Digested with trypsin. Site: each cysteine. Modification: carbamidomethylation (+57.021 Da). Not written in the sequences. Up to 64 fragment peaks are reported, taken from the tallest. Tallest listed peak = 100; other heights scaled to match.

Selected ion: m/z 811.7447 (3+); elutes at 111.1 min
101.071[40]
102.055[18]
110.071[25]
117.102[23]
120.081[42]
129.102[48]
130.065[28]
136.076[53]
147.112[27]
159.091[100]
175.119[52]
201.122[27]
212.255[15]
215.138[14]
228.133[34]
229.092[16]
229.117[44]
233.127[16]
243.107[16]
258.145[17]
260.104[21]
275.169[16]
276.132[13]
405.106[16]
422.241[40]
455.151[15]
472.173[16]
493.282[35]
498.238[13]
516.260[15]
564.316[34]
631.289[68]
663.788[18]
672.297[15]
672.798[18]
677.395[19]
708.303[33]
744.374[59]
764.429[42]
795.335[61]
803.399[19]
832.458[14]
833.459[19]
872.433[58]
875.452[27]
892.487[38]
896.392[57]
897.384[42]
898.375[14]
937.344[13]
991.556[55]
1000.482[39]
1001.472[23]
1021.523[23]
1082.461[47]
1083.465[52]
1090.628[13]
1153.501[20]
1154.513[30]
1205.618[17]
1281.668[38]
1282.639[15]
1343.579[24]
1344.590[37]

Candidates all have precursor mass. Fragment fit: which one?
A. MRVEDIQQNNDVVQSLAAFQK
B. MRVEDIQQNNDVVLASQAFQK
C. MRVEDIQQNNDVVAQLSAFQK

A, that is, MRVEDIQQNNDVVQSLAAFQK. A count of matched b and y ions gives 17 for A, 14 for B and 14 for C.

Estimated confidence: 99%
Fragment assignments: 147.112 y1, 275.169 y2, 422.241 y3, 493.282 y4, 564.316 y5, 677.395 y6, 764.429 y7, 892.487 y8, 991.556 y9, 1090.628 y10, 516.260 b4, 631.289 b5, 744.374 b6, 872.433 b7, 1000.482 b8, 1343.579 b11, 672.297 b11^2, 129.102 y1-H2O, 258.145 y2-NH3, 875.452 y8-NH3, 663.788 b11-NH3^2, 101.071 Q immonium, 102.055 E immonium, 120.081 F immonium, 672.798 b11^2 iso1, 1344.590 b11 iso1